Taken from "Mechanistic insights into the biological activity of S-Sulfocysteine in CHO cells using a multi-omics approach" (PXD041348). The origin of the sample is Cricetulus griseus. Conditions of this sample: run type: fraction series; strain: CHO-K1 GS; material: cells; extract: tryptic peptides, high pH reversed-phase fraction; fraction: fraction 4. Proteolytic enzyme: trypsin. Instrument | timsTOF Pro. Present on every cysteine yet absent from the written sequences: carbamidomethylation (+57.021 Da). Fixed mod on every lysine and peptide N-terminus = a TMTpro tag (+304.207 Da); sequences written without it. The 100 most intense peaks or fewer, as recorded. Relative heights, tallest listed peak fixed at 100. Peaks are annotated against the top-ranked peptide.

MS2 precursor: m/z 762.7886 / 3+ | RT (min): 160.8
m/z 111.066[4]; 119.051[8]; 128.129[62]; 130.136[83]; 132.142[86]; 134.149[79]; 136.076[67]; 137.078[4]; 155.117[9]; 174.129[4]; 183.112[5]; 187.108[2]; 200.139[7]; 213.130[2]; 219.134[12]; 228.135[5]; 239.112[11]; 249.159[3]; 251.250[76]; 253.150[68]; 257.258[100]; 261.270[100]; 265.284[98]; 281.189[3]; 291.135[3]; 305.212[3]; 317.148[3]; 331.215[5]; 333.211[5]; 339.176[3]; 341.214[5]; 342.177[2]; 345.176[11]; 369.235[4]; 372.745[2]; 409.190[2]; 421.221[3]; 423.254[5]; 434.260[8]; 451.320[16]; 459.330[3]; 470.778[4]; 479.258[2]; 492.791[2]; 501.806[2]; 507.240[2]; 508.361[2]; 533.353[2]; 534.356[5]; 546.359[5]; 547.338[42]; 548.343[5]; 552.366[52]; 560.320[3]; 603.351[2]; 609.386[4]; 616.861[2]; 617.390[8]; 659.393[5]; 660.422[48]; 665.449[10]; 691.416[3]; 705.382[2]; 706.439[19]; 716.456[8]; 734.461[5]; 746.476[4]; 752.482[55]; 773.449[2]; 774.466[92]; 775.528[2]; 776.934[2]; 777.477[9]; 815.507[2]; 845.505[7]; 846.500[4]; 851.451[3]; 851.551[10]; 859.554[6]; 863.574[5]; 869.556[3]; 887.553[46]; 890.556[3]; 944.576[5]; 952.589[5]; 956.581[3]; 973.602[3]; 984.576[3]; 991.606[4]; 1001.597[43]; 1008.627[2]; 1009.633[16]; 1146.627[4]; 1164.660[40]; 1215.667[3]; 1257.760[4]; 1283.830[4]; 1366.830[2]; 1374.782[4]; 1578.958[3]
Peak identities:
451.320 y1
552.366 y2
665.449 y3
752.482 y4
851.551 y5
952.589 y6
1009.633 y7
434.260 b1
547.338 b2
660.422 b3
774.466 b4
887.553 b5
1001.597 b6
1164.660 b7
534.356 y2-H2O
734.461 y4-H2O
991.606 y7-H2O
691.416 y10-H2O++
869.556 b5-H2O
984.576 b6-NH3
1146.627 b7-H2O
746.476 a4
859.554 a5
973.602 a6
187.108 int(VS)
200.139 int(IN-CO)
228.135 int(IN)
342.177 int(NLN)
345.176 int(GTVS)
136.076 imm Y
305.212 whole tag
128.129 reporter
130.136 reporter
132.142 reporter
134.149 reporter
137.078 imm Y isotope
548.343 b2 isotope
Call: ELINLNYLGTVSLTK
Certainty: 99%
Calculated mass: 2285.3492 Da | Error: -2.3 ppm | Explained intensity: 58% | Backbone bonds with an ion: 14 of 14 | Precursor neutral mass: 2285.344 Da | Order taken from the database: none
Probable co-eluting peptide: LQAVEVVITHLAPGTK (3+), giving b2 546.359, y3 609.386, b3 617.390, y4 706.439, y5 777.477, b5 845.505, y6 890.556, b6 944.576, b12 1578.958